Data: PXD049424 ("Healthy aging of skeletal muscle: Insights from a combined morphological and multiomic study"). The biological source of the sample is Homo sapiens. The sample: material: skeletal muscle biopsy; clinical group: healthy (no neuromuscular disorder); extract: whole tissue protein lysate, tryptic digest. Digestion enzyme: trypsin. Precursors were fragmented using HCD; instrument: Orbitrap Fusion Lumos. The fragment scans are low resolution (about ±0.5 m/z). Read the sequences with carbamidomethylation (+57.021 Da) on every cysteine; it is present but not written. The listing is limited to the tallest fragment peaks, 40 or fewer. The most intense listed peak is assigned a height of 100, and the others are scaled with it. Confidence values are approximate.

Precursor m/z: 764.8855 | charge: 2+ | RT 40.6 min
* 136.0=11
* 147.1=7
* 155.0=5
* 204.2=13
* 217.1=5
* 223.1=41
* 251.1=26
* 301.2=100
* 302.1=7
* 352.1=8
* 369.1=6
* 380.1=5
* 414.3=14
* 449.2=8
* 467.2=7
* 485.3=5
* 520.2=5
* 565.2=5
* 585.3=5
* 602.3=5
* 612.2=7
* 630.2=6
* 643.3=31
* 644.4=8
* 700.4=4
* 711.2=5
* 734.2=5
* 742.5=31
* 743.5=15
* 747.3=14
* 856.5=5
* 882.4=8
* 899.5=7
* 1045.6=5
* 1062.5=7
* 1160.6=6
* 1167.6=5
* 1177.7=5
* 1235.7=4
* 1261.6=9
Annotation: 147.1 (y1), 204.2 (y2), 301.2 (y3), 414.3 (y4), 485.3 (y5), 643.3 (y7), 742.5 (y8), 899.5 (y9), 1062.5 (y10), 1177.7 (y11), 251.1 (b2), 352.1 (b3), 467.2 (b4), 630.2 (b5), 882.4 (y9-NH3), 1045.6 (y10-NH3), 1160.6 (y11-NH3), 1261.6 (y12-NH3), 449.2 (b4-H2O), 612.2 (b5-H2O), 223.1 (a2), 602.3 (a5), 136.0 (immonium Y), 644.4 (y7 iso1), 743.5 (y8 iso1)
Candidate: SYTDYR(cit)VGTALPGK - 0.90
Chemical formula: C68H105N17O23
Monoisotopic mass: 1527.7569 Da
Matched intensity: 82%
Bond coverage: 11 of 13
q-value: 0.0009
Order not fixed by the main ion series: S1-Y2, G8-T9